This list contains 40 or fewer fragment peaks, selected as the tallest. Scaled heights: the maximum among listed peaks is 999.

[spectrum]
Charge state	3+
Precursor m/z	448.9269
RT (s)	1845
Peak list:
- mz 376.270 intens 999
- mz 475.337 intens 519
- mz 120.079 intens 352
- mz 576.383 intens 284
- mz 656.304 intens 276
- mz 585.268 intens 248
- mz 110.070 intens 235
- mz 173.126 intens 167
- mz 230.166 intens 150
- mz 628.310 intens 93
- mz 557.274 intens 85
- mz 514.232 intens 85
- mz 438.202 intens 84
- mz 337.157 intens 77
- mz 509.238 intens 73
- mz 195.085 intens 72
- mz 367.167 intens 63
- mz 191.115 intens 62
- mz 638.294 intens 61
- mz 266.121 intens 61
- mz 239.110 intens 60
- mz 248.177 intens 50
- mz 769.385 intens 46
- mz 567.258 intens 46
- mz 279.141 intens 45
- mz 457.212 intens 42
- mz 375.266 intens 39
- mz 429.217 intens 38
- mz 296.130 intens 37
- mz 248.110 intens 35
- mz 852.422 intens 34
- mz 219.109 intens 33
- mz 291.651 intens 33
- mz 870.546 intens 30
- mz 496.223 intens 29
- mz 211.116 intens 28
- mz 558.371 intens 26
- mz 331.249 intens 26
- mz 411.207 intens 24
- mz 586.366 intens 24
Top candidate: FATHGAALTVK(+229.16)
P(correct): 99%
Alternatives: n/a
PTMs: a TMT 6/10/11-plex tag on K11; Error: -13.0 ppm; Share of listed intensity explained: 87%; Bond coverage: 8 of 10; Protein match: Paraspeckle component 1 (Pspc1, Q8R326); Location: 150-160; Neutral mass: 1343.759 Da; Order not shown by the fragments: F1-A2, T3-H4
Peak labels: {"y_1": 376.270, "y_2": 475.337, "Imm-F": 120.079, "y_3": 576.383, "b_7": 656.304, "b_6": 585.268, "Imm-H": 110.070, "whole tag": 230.166, "a_7": 628.310, "a_6": 557.274, "b_5": 514.232, "HGAA internal": 337.157, "HG internal": 195.085, "ATHG internal": 367.167, "a_2": 191.115, "b_7-18": 638.294, "HGA internal": 266.121, "TH internal": 239.110, "b_8": 769.385, "b_6-18": 567.258, "b_4": 457.212, "a_4": 429.217, "THG internal": 296.130, "b_9-18": 852.422, "b_2": 219.109, "y_7-18": 870.546, "b_5-18": 496.223, "TH-28 internal": 211.116, "y_3-18": 558.371}

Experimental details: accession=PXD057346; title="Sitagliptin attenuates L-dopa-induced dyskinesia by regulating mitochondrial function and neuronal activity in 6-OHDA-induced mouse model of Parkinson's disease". Sample organism: Mus musculus. Conditions of this sample: run type: fraction series; material: striatum; mixed conditions: vehicle + L-dopa and sitagliptin + L-dopa; fraction: fraction 01. The enzyme used for digestion was trypsin. Data were collected with HCD fragmentation on Orbitrap Exploris 240.